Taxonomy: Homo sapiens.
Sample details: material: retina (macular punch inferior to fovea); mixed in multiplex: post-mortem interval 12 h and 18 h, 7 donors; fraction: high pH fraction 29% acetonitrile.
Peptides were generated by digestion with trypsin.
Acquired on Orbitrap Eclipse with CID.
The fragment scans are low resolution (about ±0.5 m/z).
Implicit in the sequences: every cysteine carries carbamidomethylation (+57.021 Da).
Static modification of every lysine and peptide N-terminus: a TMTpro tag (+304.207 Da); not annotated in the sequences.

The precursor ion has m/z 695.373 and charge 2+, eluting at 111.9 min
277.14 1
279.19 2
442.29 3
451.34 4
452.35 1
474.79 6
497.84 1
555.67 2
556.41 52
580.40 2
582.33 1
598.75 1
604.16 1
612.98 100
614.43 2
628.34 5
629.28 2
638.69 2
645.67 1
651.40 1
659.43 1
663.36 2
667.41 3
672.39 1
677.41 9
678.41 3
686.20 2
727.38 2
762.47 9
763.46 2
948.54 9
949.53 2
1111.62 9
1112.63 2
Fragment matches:
279.19,y2 +LF
442.29,y3 +Y
628.34,y4 +W
663.36,b4
762.47,b5 +V
948.54,b6 +W
1111.62,b7 +Y
629.28,y4 iso1
763.46,b5 iso1
949.53,b6 iso1
1112.63,b7 iso1
Proposed peptide: GDSVVWYLF, 90%
PTMs: only the fixed ones
Formula: C62[13C]7H97N11[15N]2O17
Calculated monoisotopic mass: 1388.7301 Da
Share of listed intensity explained: 19%
Backbone bonds with an ion: 4 of 8
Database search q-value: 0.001
From protein: Ceruloplasmin (CP, P00450)
Protein's organism: Homo sapiens
Measured neutral mass: 1388.731 Da
Peptide ends: one end was not made by the enzyme
Order not shown by the fragments: G1-V4, L8-F9